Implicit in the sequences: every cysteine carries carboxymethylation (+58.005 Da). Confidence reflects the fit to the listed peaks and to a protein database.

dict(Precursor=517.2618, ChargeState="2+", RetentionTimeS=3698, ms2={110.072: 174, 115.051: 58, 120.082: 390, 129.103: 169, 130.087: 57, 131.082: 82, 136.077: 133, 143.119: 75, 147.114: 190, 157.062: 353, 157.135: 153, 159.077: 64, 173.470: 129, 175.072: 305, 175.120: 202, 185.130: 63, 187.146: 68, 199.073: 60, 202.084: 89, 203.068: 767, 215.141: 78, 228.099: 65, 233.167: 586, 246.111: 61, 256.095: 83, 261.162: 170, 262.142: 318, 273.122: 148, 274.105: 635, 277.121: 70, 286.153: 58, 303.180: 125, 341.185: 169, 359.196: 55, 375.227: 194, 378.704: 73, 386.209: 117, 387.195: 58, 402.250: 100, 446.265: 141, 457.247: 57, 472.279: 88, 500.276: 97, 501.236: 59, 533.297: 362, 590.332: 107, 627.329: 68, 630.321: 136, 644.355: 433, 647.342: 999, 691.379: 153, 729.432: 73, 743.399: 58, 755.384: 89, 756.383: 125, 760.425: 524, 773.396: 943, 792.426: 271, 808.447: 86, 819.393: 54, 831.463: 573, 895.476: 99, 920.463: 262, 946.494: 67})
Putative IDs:
#1 SDALNSAIDK 0.99
Modifications: none | Precursor error: +0.3 ppm | Intensity explained: 52% | Cleavages seen: 9 of 9 | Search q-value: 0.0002 | Protein match: Catenin alpha-1 (CTNNA1, P35221) | Taxon: Homo sapiens
Peak labels: 129.103 y1-H2O, 130.087 y1-NH3, 131.082 int. SA-CO, 147.114 y1, 157.135 int. AL-CO, 159.077 int. SA, 175.072 a2, 185.130 int. AL, 202.084 int. NS, 203.068 b2, 246.111 a3, 256.095 b3-H2O, 262.142 y2, 273.122 int. NSA, 274.105 b3, 359.196 a4, 375.227 y3, 386.209 int. ALNS, 387.195 b4, 446.265 y4, 501.236 b5, 533.297 y5, 630.321 y6-NH3, 647.342 y6, 743.399 y7-NH3, 760.425 y7, 831.463 y8, 946.494 y9

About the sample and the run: Taxonomy: Homo sapiens. The sample: material: immortalized podocytes, streptavidin pulldown; treatment: BioID bait Rac1; genotype: wild type. The peptides come from proteins digested with trypsin. Acquisition was done on Orbitrap Fusion.